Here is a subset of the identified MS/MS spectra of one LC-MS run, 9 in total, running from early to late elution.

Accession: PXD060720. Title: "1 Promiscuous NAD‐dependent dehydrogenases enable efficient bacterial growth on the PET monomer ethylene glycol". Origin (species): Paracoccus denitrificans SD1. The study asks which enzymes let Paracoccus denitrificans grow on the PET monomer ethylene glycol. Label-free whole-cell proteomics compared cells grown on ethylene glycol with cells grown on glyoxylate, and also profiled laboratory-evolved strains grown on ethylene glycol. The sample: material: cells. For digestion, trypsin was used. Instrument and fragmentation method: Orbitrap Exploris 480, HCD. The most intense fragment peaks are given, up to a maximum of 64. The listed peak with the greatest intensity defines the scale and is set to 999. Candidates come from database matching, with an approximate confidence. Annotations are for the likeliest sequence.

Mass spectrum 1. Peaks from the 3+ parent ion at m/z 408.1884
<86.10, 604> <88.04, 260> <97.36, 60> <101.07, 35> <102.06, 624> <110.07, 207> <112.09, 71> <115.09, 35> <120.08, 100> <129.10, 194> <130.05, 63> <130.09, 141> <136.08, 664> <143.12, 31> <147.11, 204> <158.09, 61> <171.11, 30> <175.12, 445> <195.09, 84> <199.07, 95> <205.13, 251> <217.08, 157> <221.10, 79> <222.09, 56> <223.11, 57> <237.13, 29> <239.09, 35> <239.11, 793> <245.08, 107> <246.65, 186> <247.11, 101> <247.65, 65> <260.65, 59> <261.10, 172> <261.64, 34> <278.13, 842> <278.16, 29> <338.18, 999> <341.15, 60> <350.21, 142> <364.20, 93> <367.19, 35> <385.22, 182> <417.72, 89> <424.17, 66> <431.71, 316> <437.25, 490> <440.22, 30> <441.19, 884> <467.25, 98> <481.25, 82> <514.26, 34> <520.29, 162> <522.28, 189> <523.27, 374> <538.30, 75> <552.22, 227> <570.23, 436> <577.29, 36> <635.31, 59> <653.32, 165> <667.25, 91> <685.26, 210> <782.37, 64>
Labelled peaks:
- 338.18: b3
- 441.19: y3
- 278.13: y2
- 239.11: b2
- 136.08: immonium Y
- 102.06: immonium E
- 437.25: b4
- 175.12: y1
- 570.23: y4
- 88.04: immonium D
- 552.22: y4-18
- 685.26: y5
- 110.07: immonium H
- 261.10: y2-17
- 653.32: b6
- 520.29: b5-18
- 217.08: int TD
- 245.08: int DE
- 199.07: int TD-18
- 667.25: y5-18
- 221.10: y3^2
- 538.30: b5
- 112.09: immonium R-17
- 424.17: y3-17
- 782.37: b7
- 158.09: y1-17
- 260.65: b5-18^2
- 635.31: b6-18
- 237.13: int HV
Peptide matches:
1. THVVTDEYCR	0.90
Protein match: Dihydrolipoyl dehydrogenase (Pden_0611, A1AZM9); Residues: 289-298

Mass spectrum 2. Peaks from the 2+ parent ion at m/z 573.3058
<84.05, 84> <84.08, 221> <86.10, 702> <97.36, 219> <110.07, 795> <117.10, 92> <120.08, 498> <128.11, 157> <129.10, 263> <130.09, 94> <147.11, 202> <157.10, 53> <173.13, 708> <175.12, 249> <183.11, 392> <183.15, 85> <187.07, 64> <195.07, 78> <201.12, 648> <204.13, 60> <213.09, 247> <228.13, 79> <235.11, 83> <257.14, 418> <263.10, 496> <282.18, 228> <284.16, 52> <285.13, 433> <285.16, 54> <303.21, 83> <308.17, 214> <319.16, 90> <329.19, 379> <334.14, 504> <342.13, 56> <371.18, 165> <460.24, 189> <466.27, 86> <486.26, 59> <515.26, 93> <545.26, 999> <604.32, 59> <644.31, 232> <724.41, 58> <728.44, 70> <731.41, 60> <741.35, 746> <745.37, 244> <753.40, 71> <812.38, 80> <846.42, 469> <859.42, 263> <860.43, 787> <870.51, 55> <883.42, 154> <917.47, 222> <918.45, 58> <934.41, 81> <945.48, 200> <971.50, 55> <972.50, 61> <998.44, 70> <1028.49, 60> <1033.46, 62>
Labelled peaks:
- 545.26: y5
- 173.13: a2
- 201.12: b2
- 846.42: y8
- 183.11: b2-18
- 129.10: y1-18
- 745.37: y7
- 282.18: b3-18
- 84.08: immonium K-17
- 147.11: y1
- 945.48: y9
- 130.09: y1-17
- 515.26: y10-17^2
- 319.16: y3
- 84.05: immonium E-18
- 204.13: y2
- 342.13: int PED
Peptide matches:
1. VTVTTVPEDGK	0.99
Calculated mass: 1144.5976 Da; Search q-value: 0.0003; Protein match: UPF0235 protein Pden_2174 (Pden_2174, A1B422); Residues: 36-46
Probable co-eluting peptide: FDAAPEADGPR, charge 2, m/z 573.26; its peaks: y1 175.12, b2 263.10, y3 329.19, b3 334.14, y7 741.35, y9 883.42

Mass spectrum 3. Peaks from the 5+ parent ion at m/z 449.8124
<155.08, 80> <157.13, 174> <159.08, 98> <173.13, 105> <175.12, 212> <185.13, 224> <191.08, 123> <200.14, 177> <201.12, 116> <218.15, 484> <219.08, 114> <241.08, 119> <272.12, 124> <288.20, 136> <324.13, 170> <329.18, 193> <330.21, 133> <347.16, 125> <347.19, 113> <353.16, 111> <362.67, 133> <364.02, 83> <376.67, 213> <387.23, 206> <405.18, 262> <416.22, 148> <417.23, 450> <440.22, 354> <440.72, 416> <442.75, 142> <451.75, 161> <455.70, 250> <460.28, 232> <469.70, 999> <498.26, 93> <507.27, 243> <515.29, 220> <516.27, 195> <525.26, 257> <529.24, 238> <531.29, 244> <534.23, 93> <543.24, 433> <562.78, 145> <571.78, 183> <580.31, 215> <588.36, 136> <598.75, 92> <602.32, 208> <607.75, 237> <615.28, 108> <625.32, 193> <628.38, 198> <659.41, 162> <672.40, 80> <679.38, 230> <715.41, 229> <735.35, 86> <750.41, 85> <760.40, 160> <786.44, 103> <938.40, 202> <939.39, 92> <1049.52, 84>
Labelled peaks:
- 469.70: b8^2
- 218.15: y2
- 543.24: b9^2
- 405.18: b7^2
- 507.27: y9-18^2
- 607.75: b10^2
- 460.28: y4
- 387.23: y7^2
- 938.40: b8
- 516.27: y9^2
- 329.18: y3-18
- 571.78: y10-18^2
- 200.14: y2-18
- 324.13: b3
- 659.41: y6
- 451.75: y8^2
- 442.75: y8-18^2
- 588.36: y5
- 330.21: y6^2
- 201.12: y2-17
- 347.19: y3
- 159.08: a2
- 534.23: b9-18^2
- 598.75: b10-18^2
Peptide matches:
1. GEHVDRDEFEEENAKIEAK	0.99
Calculated mass: 2244.0295 Da; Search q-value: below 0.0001; Protein match: DNA-directed RNA polymerase subunit beta' (rpoC, A1B017); Residues: 1272-1290

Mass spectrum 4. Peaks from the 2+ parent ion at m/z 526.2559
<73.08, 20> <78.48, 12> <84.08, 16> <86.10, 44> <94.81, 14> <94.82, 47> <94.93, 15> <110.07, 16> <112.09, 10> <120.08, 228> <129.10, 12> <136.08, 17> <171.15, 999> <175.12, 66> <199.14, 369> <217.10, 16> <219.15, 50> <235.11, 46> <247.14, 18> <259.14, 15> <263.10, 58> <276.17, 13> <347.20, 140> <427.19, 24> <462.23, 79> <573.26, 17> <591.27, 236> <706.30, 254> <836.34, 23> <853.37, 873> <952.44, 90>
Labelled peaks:
- 171.15: a2
- 853.37: y7
- 199.14: b2
- 706.30: y6
- 591.27: y5
- 120.08: immonium F
- 347.20: y3
- 952.44: y8
- 462.23: y4
- 175.12: y1
- 263.10: int FD
- 219.15: int VF-28
- 235.11: int FD-28
- 427.19: y7^2
- 836.34: y7-17
- 247.14: int VF
- 573.26: y5-18
- 259.14: y2-17
- 276.17: y2
- 112.09: immonium R-17
Peptide matches:
1. VVFDEDATR	0.99
Calculated mass: 1050.4982 Da; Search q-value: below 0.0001; Protein match: Transcription termination/antitermination protein NusA (nusA, A1B585); Residues: 324-332

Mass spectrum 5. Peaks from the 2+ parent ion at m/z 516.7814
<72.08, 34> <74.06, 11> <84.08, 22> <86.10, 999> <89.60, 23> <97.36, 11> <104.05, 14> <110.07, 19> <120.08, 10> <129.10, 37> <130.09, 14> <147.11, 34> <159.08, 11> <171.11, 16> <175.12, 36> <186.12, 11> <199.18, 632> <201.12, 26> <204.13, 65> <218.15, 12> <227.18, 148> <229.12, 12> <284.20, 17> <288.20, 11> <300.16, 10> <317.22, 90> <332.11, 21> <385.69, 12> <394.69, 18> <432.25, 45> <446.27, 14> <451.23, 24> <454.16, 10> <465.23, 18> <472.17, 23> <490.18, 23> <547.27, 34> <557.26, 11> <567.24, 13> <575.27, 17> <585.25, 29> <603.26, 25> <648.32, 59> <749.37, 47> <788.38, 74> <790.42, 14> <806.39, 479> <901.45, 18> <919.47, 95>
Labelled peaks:
- 86.10: immonium L/I
- 199.18: a2
- 806.39: y8
- 227.18: b2
- 919.47: y9
- 317.22: y3
- 788.38: y8-18
- 204.13: y2
- 648.32: y6
- 749.37: y7
- 432.25: y4
- 129.10: y1-18
- 147.11: y1
- 547.27: y5
- 201.12: int DL-28
- 451.23: y9-18^2
- 84.08: immonium K-17
- 332.11: int TDD
- 394.69: y8-18^2
- 901.45: y9-18
- 284.20: b3
- 171.11: int LG
- 130.09: y1-17
- 229.12: int DL
- 186.12: y2-18
- 159.08: int GT
- 74.06: immonium T
Peptide matches:
1. LLGTTDDLGK	0.99
Calculated mass: 1031.5499 Da; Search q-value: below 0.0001; Protein match: L-aspartate-binding protein / L-glutamate-binding protein / L-glutamine-binding protein / L-asparagine-binding protein (Pden_0793, A1B061); Residues: 277-286

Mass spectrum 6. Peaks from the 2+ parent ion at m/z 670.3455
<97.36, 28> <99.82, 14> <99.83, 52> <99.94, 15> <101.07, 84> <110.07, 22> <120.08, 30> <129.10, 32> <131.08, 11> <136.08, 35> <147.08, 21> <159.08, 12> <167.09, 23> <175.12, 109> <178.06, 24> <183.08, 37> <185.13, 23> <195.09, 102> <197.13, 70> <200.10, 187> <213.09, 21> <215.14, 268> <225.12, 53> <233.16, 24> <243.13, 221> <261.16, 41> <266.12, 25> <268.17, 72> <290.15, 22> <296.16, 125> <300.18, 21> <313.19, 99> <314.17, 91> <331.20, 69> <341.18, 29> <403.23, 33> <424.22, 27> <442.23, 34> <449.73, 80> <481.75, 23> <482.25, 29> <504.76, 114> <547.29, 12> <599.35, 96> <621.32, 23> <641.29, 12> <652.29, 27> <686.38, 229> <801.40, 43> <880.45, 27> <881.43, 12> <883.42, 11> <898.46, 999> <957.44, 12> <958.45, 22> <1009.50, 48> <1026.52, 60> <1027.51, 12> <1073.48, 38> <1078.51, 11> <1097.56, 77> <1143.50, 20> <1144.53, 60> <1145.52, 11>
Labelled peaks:
- 898.46: y8
- 215.14: a2
- 686.38: y6
- 243.13: b2
- 200.10: int AQ
- 296.16: b3-18
- 504.76: y9-18^2
- 175.12: y1
- 313.19: int LAQ
- 599.35: y5
- 314.17: b3
- 101.07: immonium Q
- 449.73: y8^2
- 1097.56: y10
- 197.13: int PV
- 1026.52: y9
- 225.12: b2-18
- 1009.50: y9-17
- 801.40: y7
- 442.23: b4
- 403.23: y3
- 880.45: y8-18
- 424.22: b4-18
- 185.13: int LA
- 290.15: y2
- 213.09: int PD
- 881.43: y8-17
Peptide matches:
1. ELAQPDSPVLDR	0.99
Calculated mass: 1338.6779 Da; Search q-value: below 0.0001; Protein match: Transcriptional regulator, TetR family (Pden_5058, A1BC74); Residues: 117-128

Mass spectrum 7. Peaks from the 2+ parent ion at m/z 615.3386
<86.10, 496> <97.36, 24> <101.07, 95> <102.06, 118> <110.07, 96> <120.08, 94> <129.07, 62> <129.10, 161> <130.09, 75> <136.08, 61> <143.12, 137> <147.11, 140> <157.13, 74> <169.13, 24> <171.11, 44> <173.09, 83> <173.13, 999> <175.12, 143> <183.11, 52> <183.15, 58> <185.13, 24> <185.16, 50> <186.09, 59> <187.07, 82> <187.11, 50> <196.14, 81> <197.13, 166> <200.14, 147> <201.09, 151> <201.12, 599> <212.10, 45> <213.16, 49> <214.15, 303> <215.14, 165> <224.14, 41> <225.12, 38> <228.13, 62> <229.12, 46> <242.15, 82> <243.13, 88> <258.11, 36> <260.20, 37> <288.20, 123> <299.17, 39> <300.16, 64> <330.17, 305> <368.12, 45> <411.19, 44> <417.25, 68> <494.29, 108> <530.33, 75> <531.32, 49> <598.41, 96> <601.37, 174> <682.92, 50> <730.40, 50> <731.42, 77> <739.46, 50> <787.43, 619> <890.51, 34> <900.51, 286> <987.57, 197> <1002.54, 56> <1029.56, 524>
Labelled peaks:
- 173.13: a2
- 787.43: y7
- 201.12: b2
- 1029.56: y9
- 86.10: immonium L/I
- 330.17: b3
- 900.51: y8
- 601.37: y5
- 215.14: int EI-28
- 201.09: int EA
- 175.12: y1
- 143.12: int IG-28
- 288.20: y2
- 102.06: immonium E
- 243.13: int EI
- 173.09: int EA-28
- 187.07: int GE
- 530.33: y4
- 157.13: int AI-28
- 417.25: y3
- 300.16: int EIG
- 183.11: b2-18
- 730.40: y6
- 229.12: int VE
- 171.11: int IG
- 225.12: int EI-18
- 258.11: int GEA
- 185.13: int AI
Peptide matches:
1. TVEIGEAIEIR	0.99
Calculated mass: 1228.6663 Da; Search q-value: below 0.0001; Protein match: Iron-regulated ABC transporter membrane component SufB (Pden_3964, A1B936); Residues: 2-12

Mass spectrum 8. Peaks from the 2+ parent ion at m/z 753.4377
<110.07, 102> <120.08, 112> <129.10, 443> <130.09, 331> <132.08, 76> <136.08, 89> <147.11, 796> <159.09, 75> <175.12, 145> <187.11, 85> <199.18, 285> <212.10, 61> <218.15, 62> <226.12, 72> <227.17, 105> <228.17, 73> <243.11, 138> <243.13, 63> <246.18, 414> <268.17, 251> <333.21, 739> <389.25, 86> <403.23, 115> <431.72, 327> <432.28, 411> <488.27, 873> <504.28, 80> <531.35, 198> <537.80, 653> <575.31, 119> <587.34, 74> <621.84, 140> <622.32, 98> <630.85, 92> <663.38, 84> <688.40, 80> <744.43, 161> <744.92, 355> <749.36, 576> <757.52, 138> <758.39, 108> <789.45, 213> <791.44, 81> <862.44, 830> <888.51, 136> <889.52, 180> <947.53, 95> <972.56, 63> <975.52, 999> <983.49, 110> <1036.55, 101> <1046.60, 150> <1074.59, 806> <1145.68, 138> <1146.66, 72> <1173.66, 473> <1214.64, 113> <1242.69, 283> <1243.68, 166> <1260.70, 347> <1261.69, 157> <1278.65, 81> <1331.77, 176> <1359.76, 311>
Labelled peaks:
- 975.52: b9
- 488.27: b9^2
- 862.44: b8
- 1074.59: b10
- 147.11: y1
- 333.21: y3
- 537.80: b10^2
- 749.36: b7
- 1173.66: b11
- 129.10: y1-18
- 246.18: y2
- 432.28: y4
- 744.92: p-17^2
- 1260.70: b12
- 130.09: y1-17
- 431.72: b8^2
- 1359.76: b13
- 199.18: int II-28
- 1242.69: b12-18
- 531.35: y5
- 1331.77: a13
- 1243.68: b12-17
- 744.43: p-18^2
- 1046.60: a10
- 621.84: b12-18^2
- 757.52: y7
- 227.17: int II
- 947.53: a9
- 630.85: b12^2
- 136.08: immonium Y
- 187.11: int SV
- 587.34: b11^2
Peptide matches:
1. RYASVGDIIVVSVK	0.99
Calculated mass: 1504.8613 Da; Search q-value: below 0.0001; Protein match: Large ribosomal subunit protein uL14 (rplN, A1B037); Residues: 31-44

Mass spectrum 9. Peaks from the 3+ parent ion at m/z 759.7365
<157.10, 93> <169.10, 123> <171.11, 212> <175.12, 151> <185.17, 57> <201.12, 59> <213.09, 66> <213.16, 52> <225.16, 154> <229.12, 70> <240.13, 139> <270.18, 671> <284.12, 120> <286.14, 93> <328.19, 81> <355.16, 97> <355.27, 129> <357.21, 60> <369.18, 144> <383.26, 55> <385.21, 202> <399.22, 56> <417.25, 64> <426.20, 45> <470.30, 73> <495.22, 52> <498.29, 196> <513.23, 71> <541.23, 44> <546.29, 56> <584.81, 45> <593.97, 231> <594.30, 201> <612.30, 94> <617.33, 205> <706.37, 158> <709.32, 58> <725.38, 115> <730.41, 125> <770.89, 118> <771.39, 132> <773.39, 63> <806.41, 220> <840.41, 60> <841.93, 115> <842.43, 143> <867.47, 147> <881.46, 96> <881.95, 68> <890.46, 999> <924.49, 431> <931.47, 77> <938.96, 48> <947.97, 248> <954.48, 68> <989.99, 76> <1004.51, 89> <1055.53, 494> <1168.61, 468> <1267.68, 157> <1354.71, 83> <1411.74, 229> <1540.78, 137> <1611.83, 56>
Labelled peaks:
- 890.46: y17^2
- 270.18: b3
- 1055.53: y9
- 1168.61: y10
- 924.49: y8
- 947.97: y18^2
- 1411.74: y13
- 806.41: y15^2
- 171.11: b2
- 617.33: y5
- 385.21: int GVLD
- 498.29: b5
- 706.37: y13^2
- 1267.68: y11
- 175.12: y1
- 867.47: y7
- 369.18: int PAAE
- 842.43: y16^2 M+1
- 240.13: int PAA
- 1540.78: y14
- 771.39: y14^2 M+1
- 355.27: a4
- 730.41: y6
- 169.10: int PA
- 284.12: int DPA
- 770.89: y14^2
- 841.93: y16^2
- 355.16: int DPAA
- 881.46: y17-18^2
- 157.10: int GV
- 1004.51: y19^2
- 1354.71: y12
- 470.30: a5
- 513.23: int PAAEGS
- 229.12: int LD
- 881.95: y17-17^2
- 213.09: int DP
- 417.25: y3
- 357.21: int GSVI
- 201.12: int LD-28
- 185.17: int VL-28
- 546.29: y4
- 1611.83: y15
- 383.26: b4
- 213.16: int VL
- 938.96: y18-18^2
- 584.81: y10^2
- 426.20: int PAAEG
Peptide matches:
1. LGVLDPAAEGSVIMGHIAELER	0.99
Calculated mass: 2276.1835 Da; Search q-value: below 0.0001; Protein match: Capsule polysaccharide export protein-like protein (Pden_1234, A1B1E5); Residues: 414-435